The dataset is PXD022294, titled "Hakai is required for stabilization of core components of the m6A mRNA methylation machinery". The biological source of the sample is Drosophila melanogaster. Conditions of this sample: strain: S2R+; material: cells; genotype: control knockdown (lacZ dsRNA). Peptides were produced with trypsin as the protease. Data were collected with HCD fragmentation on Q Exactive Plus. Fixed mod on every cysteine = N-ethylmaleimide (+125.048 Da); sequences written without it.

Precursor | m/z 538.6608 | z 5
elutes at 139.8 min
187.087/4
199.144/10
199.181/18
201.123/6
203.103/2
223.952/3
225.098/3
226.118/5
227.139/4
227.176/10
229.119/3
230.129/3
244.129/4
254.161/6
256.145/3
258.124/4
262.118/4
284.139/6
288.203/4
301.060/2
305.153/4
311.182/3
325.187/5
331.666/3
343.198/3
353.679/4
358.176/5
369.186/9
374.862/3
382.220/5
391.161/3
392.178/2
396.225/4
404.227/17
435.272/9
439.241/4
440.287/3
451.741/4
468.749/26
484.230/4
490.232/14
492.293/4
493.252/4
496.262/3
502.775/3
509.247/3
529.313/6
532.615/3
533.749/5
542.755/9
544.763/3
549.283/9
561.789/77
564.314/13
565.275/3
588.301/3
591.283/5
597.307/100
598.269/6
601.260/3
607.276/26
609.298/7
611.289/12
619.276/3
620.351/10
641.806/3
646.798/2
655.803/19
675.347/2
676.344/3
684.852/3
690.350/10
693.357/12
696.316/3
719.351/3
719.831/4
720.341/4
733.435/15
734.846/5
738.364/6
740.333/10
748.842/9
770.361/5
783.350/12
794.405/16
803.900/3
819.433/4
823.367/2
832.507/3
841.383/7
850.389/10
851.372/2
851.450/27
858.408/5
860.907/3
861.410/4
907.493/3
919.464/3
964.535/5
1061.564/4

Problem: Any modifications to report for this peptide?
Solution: No, none to report.

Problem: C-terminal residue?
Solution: Arginine, symbol R.

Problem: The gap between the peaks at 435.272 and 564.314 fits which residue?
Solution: The step is 129.042; glutamate (E) has residue mass 129.043 and matches it.

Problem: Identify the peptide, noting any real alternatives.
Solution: RPGAGGDETKDEPWAWESREFLR
Reliability: near certain

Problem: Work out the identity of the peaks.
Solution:
m/z 288.20: y2
m/z 435.27: y3
m/z 564.31: y4
m/z 404.23: y6^2
m/z 468.75: y7^2
m/z 561.79: y8^2
m/z 374.86: y8^3
m/z 597.31: y9^2
m/z 690.35: y10^2
m/z 860.91: y13^2
m/z 254.16: b2
m/z 311.18: b3
m/z 382.22: b4
m/z 439.24: b5
m/z 496.26: b6
m/z 611.29: b7
m/z 740.33: b8
m/z 841.38: b9
m/z 542.76: b11^2
m/z 607.28: b12^2
m/z 655.80: b13^2
m/z 748.84: b14^2
m/z 919.46: y7-NH3
m/z 588.30: y9-H2O^2
m/z 823.37: b9-H2O
m/z 533.75: b11-H2O^2
m/z 598.27: b12-H2O^2
m/z 646.80: b13-H2O^2
m/z 226.12: int PGA
m/z 230.13: int WA-CO
m/z 244.13: int KD
m/z 256.15: int PW-CO
m/z 258.12: int WA
m/z 284.14: int PW
m/z 861.41: y13^2 isotope

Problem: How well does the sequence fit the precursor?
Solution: -0.2 ppm, based on a calculated m/z of 538.6609.